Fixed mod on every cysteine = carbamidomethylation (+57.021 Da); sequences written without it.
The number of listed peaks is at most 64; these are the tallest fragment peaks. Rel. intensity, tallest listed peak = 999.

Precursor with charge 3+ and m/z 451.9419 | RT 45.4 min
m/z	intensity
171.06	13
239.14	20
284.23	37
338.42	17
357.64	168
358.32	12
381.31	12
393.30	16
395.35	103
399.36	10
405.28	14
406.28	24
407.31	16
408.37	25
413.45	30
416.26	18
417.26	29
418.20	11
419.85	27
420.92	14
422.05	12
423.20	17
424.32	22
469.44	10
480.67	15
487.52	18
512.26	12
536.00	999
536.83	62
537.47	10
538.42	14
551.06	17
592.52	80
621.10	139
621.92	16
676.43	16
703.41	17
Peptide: LGLPIGQHLHIR, very high, 99%
Mods: none
Molecular formula: C62H104N20O14
Calculated mass: 1352.8041 Da
Precursor error: -0.2 ppm
Matched intensity: 74%
Bonds covered: 3 of 11
Taxon: Trypanosoma cruzi
Measured neutral mass: 1352.804 Da
Order taken from the database: P4-R12
Ions assigned: {"b3": 284.23, "y9(3+)": 357.64, "y10(3+)": 395.35, "y3-17": 408.37, "y9(2+)": 536.00, "y10(2+)": 592.52, "y11(2+)": 621.10}

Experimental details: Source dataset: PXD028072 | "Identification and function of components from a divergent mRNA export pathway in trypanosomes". Sample organism: Trypanosoma cruzi Dm28c. Sample conditions: strain: Dm28c; genotype: wild type. The sample was digested using trypsin. The data come from LTQ Orbitrap XL ETD. Expect fragment mass errors of up to 0.5 m/z.